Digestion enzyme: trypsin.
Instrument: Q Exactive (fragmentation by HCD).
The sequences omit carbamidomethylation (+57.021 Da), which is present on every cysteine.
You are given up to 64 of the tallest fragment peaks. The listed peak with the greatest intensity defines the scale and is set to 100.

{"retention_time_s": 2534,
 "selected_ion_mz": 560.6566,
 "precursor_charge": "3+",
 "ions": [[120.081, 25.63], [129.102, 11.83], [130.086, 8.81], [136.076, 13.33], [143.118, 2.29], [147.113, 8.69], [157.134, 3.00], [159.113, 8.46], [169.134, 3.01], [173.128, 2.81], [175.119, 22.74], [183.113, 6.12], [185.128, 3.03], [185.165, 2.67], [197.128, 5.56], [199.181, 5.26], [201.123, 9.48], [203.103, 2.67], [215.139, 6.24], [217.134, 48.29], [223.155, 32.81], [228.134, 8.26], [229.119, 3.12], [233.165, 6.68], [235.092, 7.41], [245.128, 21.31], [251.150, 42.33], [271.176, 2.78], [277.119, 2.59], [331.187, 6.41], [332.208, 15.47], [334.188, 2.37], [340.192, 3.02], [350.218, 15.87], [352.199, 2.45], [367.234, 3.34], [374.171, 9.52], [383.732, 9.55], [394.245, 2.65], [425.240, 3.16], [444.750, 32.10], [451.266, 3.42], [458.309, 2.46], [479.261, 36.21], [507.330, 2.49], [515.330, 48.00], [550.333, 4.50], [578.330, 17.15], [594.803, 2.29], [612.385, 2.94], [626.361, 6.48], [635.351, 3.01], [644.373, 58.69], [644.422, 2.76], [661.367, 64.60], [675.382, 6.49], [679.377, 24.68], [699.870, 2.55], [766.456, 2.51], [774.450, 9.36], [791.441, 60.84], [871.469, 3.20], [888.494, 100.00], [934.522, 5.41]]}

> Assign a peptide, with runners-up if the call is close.
HIVEVTIPFEGGLLR (0.99)

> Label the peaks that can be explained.
120.081: imm F, 173.128: VT-CO internal, 175.119: y1, 183.113: VT-H2O internal, 197.128: TI-H2O internal, 201.123: VT internal, 215.139: TI internal, 217.134: PF-CO internal, 223.155: a2, 228.134: GGL internal, 229.119: VE internal, 245.128: PF internal, 251.150: b2, 271.176: y2-NH3, 277.119: FE internal, 331.187: b6-H2O^2+, 332.208: b3-H2O, 340.192: b6^2+, 350.218: b3, 374.171: PFE internal, 444.750: y8^2+, 451.266: a4, 458.309: y4, 479.261: b4, 515.330: y5, 550.333: a5, 578.330: b5, 626.361: y6-H2O, 644.373: y6, 661.367: b6-H2O, 679.377: b6, 774.450: b7-H2O, 791.441: y7, 871.469: y8-NH3, 888.494: y8

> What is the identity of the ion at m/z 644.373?
The annotation at m/z 644.373 is y6, which stands for the last 6 residues (EGGLLR), charge 1+.

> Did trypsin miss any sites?
No.